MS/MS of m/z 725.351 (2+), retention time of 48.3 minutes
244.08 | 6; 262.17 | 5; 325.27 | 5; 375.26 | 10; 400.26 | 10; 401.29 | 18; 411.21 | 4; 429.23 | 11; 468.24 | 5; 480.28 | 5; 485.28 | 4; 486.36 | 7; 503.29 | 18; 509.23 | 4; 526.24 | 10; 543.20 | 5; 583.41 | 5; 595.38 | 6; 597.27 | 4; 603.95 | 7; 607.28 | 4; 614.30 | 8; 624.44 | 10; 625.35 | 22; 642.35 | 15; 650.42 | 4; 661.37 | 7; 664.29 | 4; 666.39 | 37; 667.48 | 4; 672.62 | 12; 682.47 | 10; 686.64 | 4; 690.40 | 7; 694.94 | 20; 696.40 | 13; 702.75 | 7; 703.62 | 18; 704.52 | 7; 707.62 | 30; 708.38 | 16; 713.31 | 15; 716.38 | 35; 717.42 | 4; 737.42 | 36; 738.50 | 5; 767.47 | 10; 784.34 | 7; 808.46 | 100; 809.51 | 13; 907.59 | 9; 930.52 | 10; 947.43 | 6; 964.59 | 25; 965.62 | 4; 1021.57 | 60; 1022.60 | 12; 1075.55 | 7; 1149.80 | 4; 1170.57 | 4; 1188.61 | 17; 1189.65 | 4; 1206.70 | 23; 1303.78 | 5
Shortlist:
1) [Carbamidomethyl]-ADGQGGVAAYQIDK	60%
2) AD[Carbamidomethyl]GQGGVAAYQIDK	5%
Neutral mass: 1448.687 Da
Peak assignments, assuming the first:
244.08 | 6 "none"; 262.17 | 5 "y2"; 325.27 | 5 "none"; 375.26 | 10 "y3"; 400.26 | 10 "none"; 401.29 | 18 "a4"; 411.21 | 4 "b4-H2O"; 429.23 | 11 "b4"; 468.24 | 5 "b5-H2O"; 480.28 | 5 "none"; 485.28 | 4 "y4-H2O"; 486.36 | 7 "none"; 503.29 | 18 "y4"; 509.23 | 4 "none"; 526.24 | 10 "b6-NH3"; 543.20 | 5 "b6"; 583.41 | 5 "none"; 595.38 | 6 "none"; 597.27 | 4 "none"; 603.95 | 7 "y12++"; 607.28 | 4 "none"; 614.30 | 8 "a7"; 624.44 | 10 "none"; 625.35 | 22 "b7-NH3"; 642.35 | 15 "b7"; 650.42 | 4 "none"; 661.37 | 7 "y13++"; 664.29 | 4 "none"; 666.39 | 37 "y5"; 667.48 | 4 "y5 M+1"; 672.62 | 12 "none"; 682.47 | 10 "none"; 686.64 | 4 "none"; 690.40 | 7 "none"; 694.94 | 20 "none"; 696.40 | 13 "b8-NH3"; 702.75 | 7 "none"; 703.62 | 18 "none"; 704.52 | 7 "none"; 707.62 | 30 "none"; 708.38 | 16 "none"; 713.31 | 15 "b8"; 716.38 | 35 "p-H2O++"; 717.42 | 4 "none"; 737.42 | 36 "y6"; 738.50 | 5 "y6 M+1"; 767.47 | 10 "none"; 784.34 | 7 "b9"; 808.46 | 100 "y7"; 809.51 | 13 "y7 M+1"; 907.59 | 9 "y8"; 930.52 | 10 "b10-NH3"; 947.43 | 6 "b10"; 964.59 | 25 "y9"; 965.62 | 4 "y9 M+1"; 1021.57 | 60 "y10"; 1022.60 | 12 "y10 M+1"; 1075.55 | 7 "b11"; 1149.80 | 4 "none"; 1170.57 | 4 "b12-H2O"; 1188.61 | 17 "b12"; 1189.65 | 4 "none"; 1206.70 | 23 "y12"; 1303.78 | 5 "none"

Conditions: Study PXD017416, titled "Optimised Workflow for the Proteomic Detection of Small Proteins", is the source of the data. Organism of origin: Bacillus subtilis subsp. subtilis str. 168. Digestion protease: trypsin. The fragments were produced by CID. The fragment scans are low resolution (about ±0.5 m/z).